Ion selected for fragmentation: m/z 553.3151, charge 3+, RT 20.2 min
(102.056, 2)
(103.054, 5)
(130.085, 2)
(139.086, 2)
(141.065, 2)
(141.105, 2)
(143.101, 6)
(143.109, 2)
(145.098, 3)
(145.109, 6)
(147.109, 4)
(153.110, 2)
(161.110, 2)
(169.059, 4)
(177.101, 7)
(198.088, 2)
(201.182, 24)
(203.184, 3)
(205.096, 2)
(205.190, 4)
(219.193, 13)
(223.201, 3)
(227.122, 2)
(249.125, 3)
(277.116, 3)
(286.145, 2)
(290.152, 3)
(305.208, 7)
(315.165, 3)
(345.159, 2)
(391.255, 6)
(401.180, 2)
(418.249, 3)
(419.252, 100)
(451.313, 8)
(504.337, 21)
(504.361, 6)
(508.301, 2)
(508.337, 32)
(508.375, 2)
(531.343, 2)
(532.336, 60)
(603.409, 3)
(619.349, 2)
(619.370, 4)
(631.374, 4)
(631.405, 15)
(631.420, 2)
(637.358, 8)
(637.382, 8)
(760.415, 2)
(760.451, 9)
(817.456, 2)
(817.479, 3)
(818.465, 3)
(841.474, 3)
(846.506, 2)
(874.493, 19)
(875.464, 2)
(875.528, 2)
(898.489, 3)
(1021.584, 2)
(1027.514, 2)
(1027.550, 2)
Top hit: [iTRAQ8plex]-NIVEGGFEGK[iTRAQ8plex]
ID confidence: near certain
Mods: an iTRAQ 8-plex tag on the N-terminus and an iTRAQ 8-plex tag on K10 | Observed mass: 1656.923 Da
Ions assigned:
(102.056, 2) "E immonium"
(103.054, 5) "?"
(130.085, 2) "?"
(139.086, 2) "?"
(141.065, 2) "?"
(141.105, 2) "?"
(143.101, 6) "?"
(143.109, 2) "?"
(145.098, 3) "?"
(145.109, 6) "?"
(147.109, 4) "?"
(153.110, 2) "?"
(161.110, 2) "?"
(169.059, 4) "?"
(177.101, 7) "internal GF-CO"
(198.088, 2) "?"
(201.182, 24) "?"
(203.184, 3) "?"
(205.096, 2) "internal GF"
(205.190, 4) "?"
(219.193, 13) "?"
(223.201, 3) "?"
(227.122, 2) "?"
(249.125, 3) "internal FE-CO"
(277.116, 3) "internal FE"
(286.145, 2) "internal VEG"
(290.152, 3) "?"
(305.208, 7) "whole tag"
(315.165, 3) "?"
(345.159, 2) "?"
(391.255, 6) "a1"
(401.180, 2) "?"
(418.249, 3) "?"
(419.252, 100) "b1"
(451.313, 8) "y1"
(504.337, 21) "a2"
(504.361, 6) "?"
(508.301, 2) "?"
(508.337, 32) "y2"
(508.375, 2) "?"
(531.343, 2) "?"
(532.336, 60) "b2"
(603.409, 3) "a3"
(619.349, 2) "?"
(619.370, 4) "y3-H2O"
(631.374, 4) "?"
(631.405, 15) "b3"
(631.420, 2) "?"
(637.358, 8) "?"
(637.382, 8) "y3"
(760.415, 2) "?"
(760.451, 9) "b4"
(817.456, 2) "?"
(817.479, 3) "b5"
(818.465, 3) "?"
(841.474, 3) "y5"
(846.506, 2) "a6"
(874.493, 19) "b6"
(875.464, 2) "?"
(875.528, 2) "?"
(898.489, 3) "y6"
(1021.584, 2) "b7"
(1027.514, 2) "?"
(1027.550, 2) "y7"

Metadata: Sample: Thermococcus eurythermalis. Sample details: strain: A501; material: cells; medium: Thermococcales rich medium; time: mid-exponential phase; mixed conditions: pH 4, pH 7 (control), pH 9; genome: CP008887-CP008888. Digest: trypsin. Spectra were acquired on TripleTOF 5600.